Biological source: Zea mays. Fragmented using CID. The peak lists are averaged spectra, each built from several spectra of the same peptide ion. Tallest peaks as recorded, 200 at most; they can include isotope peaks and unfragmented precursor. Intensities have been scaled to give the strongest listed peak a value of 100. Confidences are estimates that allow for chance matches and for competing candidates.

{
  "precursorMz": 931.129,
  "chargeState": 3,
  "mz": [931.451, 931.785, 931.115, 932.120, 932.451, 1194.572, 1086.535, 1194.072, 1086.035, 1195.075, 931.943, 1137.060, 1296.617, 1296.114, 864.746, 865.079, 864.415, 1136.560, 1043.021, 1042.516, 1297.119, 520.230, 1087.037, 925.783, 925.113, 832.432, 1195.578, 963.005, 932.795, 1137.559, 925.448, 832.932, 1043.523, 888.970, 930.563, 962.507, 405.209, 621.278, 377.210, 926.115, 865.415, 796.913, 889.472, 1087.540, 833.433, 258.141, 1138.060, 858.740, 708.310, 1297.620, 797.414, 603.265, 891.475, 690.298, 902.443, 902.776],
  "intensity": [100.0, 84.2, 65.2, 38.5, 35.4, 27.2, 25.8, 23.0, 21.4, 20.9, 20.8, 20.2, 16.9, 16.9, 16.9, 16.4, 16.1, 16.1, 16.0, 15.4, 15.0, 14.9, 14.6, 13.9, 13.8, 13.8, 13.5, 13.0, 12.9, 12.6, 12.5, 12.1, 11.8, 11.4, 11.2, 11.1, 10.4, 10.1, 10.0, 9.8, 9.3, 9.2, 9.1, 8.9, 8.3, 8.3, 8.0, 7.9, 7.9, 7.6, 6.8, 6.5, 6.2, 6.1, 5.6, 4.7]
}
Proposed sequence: SLGFDTSC[Carbamidomethyl]FLATITSGELTHQHLQK - very likely, 90%
Mods: carbamidomethylation on C8
Residues whose order the peaks leave open: S1-L2, T12-L18, T19-K25
Ions assigned: b3 (258.141); a4 (377.210); b4 (405.209); b5 (520.230); b6-18 (603.265); b6 (621.278); b7-18 (690.298); b7 (708.310); y14(2+) (796.913); y14(2+) iso1 (797.414); y15(2+) (832.432); y15(2+) iso1 (832.932); y15(2+) iso2 (833.433); y23(3+) (864.415); y23(3+) iso1 (864.746); y23(3+) iso2 (865.079); y23(3+) iso3 (865.415); y16(2+) (888.970); y16(2+) iso1 (889.472); y7 (891.475); p-18(3+) (925.113); p-18(3+) iso1 (925.448); p-18(3+) iso2 (925.783); p-18(3+) iso3 (926.115); p(3+) (931.115); p(3+) iso1 (931.451); p(3+) iso2 (931.785); p(3+) iso3 (932.120); y17(2+) (962.507); y17(2+) iso1 (963.005); y18(2+) (1042.516); y18(2+) iso1 (1043.021); y18(2+) iso2 (1043.523); y19(2+) (1086.035); y19(2+) iso1 (1086.535); y19(2+) iso2 (1087.037); y19(2+) iso3 (1087.540); y20(2+) (1136.560); y20(2+) iso1 (1137.060); y20(2+) iso2 (1137.559); y20(2+) iso3 (1138.060); y21(2+) (1194.072); y21(2+) iso1 (1194.572); y21(2+) iso2 (1195.075); y21(2+) iso3 (1195.578); y23(2+) (1296.114); y23(2+) iso1 (1296.617); y23(2+) iso2 (1297.119); y23(2+) iso3 (1297.620)